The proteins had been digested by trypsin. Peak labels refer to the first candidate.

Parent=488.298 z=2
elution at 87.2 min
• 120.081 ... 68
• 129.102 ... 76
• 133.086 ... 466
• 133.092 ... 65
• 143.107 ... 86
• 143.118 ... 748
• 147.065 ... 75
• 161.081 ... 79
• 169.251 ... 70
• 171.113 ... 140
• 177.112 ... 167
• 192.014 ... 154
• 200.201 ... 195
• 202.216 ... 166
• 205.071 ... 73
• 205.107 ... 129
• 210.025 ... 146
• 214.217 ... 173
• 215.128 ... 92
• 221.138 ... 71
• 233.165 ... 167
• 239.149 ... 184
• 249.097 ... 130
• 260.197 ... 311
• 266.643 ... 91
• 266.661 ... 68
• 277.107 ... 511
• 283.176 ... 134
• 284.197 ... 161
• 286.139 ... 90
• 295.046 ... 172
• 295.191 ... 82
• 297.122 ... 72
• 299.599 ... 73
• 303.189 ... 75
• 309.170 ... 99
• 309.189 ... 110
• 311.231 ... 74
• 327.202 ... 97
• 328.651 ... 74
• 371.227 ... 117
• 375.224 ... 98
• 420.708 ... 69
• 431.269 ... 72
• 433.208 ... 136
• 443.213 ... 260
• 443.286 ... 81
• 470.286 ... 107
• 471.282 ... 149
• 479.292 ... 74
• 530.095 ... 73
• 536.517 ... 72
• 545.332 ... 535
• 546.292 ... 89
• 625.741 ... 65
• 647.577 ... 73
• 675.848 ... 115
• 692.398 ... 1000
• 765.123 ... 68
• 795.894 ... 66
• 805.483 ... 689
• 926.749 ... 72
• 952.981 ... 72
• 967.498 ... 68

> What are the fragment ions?
260.197 is y2 +LK | 375.224 is y3 +D | 545.332 is y5 +GL | 692.398 is y6 +F | 805.483 is y7 +L | 171.113 is b2 +GI | 284.197 is b3 +L | 431.269 is b4 +F | 129.102 is y1-H2O | 471.282 is y4-NH3 | 143.118 is a2 | 479.292 is p-H2O^2+ | 286.139 is GLD internal | 433.208 is FGLD internal | 120.081 is imm. F

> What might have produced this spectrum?
GILFGLDLK
Conf.: 99%
Could also be: none

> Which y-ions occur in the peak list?
y2, y3, y5, y6 and y7.

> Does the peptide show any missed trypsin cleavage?
None.

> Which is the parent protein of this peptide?
Protein translocase subunit SecD (secD, A0A916KLT2), residues 35 to 43.